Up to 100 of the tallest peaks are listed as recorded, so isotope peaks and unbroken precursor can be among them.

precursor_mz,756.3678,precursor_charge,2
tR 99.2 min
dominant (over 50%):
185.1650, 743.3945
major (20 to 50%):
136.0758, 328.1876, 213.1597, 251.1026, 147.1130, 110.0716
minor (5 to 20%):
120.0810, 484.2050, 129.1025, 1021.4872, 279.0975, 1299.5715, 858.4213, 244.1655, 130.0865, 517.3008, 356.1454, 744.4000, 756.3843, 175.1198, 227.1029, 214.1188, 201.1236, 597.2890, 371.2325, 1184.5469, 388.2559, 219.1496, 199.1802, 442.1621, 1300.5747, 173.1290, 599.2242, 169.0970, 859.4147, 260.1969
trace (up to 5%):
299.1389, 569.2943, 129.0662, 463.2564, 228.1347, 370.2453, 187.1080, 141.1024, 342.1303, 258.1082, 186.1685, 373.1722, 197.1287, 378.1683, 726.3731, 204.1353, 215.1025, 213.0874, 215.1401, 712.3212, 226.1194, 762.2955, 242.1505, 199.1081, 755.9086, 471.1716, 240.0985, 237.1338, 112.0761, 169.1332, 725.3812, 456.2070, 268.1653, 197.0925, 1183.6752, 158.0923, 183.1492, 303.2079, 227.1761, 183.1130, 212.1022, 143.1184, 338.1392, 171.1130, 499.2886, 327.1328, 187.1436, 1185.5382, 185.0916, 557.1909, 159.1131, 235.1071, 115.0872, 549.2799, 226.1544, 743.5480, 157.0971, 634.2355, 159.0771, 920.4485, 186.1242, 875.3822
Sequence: LVDYYDPEEQLK
Match probability: 0.99
Runners-up: n/a
Molecular formula: C69H102N14O24
Theoretical neutral mass: 1510.7191 Da
Backbone bonds with an ion: 9 of 11
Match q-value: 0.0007
Species: Caenorhabditis elegans
Measured neutral mass: 1510.721 Da
Residues whose order the peaks leave open: L1-V2, P7-E8
Ions assigned: 147.1130: y1+; 260.1969: y2+; 388.2559: y3+; 517.3008: y4+; 743.3945: y6+; 858.4213: y7+; 1021.4872: y8+; 1184.5469: y9+; 1299.5715: y10+; 213.1597: b2+; 328.1876: b3+; 129.1025: y1-H2O+; 130.0865: y1-NH3+; 370.2453: y3-H2O+; 371.2325: y3-NH3+; 499.2886: y4-H2O+; 725.3812: y6-H2O+; 726.3731: y6-NH3+; 185.1650: a2+; 185.0916: internal DP-CO; 187.1080: internal VD-CO; 199.1081: internal PE-CO; 213.0874: internal DP; 215.1025: internal VD; 227.1029: internal PE; 240.0985: internal EQ-H2O; 242.1505: internal QL; 251.1026: internal DY-CO; 258.1082: internal EQ; 279.0975: internal DY; 299.1389: internal YY-CO; 327.1328: internal YY; 342.1303: internal DPE; 356.1454: internal PEE; 378.1683: internal VDY; 442.1621: internal DYY; 471.1716: internal DPEE; 484.2050: internal PEEQ; 557.1909: internal DYYD; 597.2890: internal PEEQL; 136.0758: imm(Y); 186.1685: a2+ M+1; 744.4000: y6+ M+1; 1300.5747: y10+ M+1

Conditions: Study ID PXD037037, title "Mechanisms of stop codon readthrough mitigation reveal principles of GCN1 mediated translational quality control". Species listed for the study: Caenorhabditis elegans and Homo sapiens. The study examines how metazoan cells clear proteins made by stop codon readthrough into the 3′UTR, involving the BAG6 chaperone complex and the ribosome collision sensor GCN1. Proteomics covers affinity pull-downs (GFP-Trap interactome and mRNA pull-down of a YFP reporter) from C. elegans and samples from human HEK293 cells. The peptides come from proteins digested with trypsin. Instrument: Q Exactive HF, HCD.